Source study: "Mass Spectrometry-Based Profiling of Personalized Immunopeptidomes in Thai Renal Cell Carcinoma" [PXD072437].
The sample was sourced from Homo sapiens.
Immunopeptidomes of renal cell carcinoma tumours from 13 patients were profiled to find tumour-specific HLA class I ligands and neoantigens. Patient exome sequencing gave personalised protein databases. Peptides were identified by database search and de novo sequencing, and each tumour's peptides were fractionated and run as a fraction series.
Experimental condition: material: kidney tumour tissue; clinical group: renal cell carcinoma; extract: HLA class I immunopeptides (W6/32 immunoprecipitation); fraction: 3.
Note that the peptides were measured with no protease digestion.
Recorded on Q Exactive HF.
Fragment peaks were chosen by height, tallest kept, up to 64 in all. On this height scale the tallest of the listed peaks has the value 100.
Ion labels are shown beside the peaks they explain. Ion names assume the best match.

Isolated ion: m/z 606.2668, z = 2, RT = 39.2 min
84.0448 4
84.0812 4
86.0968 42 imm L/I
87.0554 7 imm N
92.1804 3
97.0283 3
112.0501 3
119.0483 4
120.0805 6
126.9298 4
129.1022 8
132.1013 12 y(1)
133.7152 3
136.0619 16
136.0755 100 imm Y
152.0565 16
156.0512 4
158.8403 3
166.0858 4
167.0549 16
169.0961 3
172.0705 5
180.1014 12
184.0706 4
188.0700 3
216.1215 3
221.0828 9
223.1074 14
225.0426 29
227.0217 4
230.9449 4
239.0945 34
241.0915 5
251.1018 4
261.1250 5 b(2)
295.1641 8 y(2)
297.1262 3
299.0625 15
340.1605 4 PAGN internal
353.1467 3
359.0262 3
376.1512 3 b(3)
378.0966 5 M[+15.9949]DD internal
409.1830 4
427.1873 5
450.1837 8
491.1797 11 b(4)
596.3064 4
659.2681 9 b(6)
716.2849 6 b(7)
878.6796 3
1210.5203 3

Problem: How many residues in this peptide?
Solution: Number of residues: 11.

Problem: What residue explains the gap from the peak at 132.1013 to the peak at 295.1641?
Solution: Here the gap is 163.0628, a match for tyrosine (Y) with its residue mass of 163.0633.

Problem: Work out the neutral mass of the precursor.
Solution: The calculation (m/z − 1.00728) × 2 returns 1210.519 Da.

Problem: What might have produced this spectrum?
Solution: IM[+15.9949]DDPAGNSYL (confidence 0.99)

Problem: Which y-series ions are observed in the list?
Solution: y1 and y2.

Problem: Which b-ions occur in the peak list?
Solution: b2, b3, b4, b6 and b7.